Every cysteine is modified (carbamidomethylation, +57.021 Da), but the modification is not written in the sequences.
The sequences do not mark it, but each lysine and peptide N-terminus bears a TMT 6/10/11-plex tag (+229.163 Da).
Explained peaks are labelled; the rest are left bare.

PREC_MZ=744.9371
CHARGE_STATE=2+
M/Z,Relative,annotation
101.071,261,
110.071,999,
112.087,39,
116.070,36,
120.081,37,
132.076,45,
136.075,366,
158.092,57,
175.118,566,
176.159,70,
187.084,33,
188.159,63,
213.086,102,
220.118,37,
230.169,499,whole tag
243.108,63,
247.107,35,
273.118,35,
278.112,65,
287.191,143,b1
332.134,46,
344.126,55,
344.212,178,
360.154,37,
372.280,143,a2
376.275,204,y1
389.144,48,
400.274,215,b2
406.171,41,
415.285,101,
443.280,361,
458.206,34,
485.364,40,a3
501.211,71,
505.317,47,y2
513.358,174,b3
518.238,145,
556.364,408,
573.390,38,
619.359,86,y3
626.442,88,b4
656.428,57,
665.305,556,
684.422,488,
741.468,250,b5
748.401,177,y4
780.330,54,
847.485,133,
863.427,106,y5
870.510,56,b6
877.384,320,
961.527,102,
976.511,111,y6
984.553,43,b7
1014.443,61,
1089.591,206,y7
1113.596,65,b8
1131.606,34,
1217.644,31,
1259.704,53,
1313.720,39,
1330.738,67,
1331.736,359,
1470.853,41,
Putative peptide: GILLDENEK (99%)
Chemical formula: C60[13C]8H115N13[15N]2O21; Monoisotopic mass: 1487.8601 Da; Mass error: -0.3 ppm; Intensity explained: 28%; Bond coverage: 8 of 8; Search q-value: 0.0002; From protein: Class II aldolase/adducin N-terminal domain-containing protein (NEMVEDRAFT_v1g99928, A7S0I1); Location: 218-226; Precursor neutral mass: 1487.860 Da

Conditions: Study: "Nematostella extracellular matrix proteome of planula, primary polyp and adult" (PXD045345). The sample originates from Nematostella vectensis. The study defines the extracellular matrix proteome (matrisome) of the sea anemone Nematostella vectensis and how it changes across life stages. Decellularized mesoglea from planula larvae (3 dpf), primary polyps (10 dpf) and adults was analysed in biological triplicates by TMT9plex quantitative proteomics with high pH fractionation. The sample was digested using trypsin. Instrument used: Q Exactive.